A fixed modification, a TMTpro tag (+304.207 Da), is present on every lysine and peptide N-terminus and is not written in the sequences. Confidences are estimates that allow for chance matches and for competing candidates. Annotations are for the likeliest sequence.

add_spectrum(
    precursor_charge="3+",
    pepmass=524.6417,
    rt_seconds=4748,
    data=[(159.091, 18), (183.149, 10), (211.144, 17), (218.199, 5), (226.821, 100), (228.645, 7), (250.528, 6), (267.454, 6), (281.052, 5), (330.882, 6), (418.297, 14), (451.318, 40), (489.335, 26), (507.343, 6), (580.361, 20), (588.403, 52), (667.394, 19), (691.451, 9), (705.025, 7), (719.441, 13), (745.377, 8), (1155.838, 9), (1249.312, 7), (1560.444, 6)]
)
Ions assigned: 159.091 is W immonium, 418.297 is b1+, 451.318 is y1+, 489.335 is b2+, 580.361 is y2+, 588.403 is b3+, 667.394 is y3+, 691.451 is a4+, 719.441 is b4+
Interpretation: IAVMWSEK
Confidence: very high
Elemental formula: C60[13C]14H120N12[15N]4O18S
Bonds covered: 7 of 7
Observed mass: 1570.903 Da

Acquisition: Protease used: trypsin. Acquisition instrument: Orbitrap Fusion Lumos.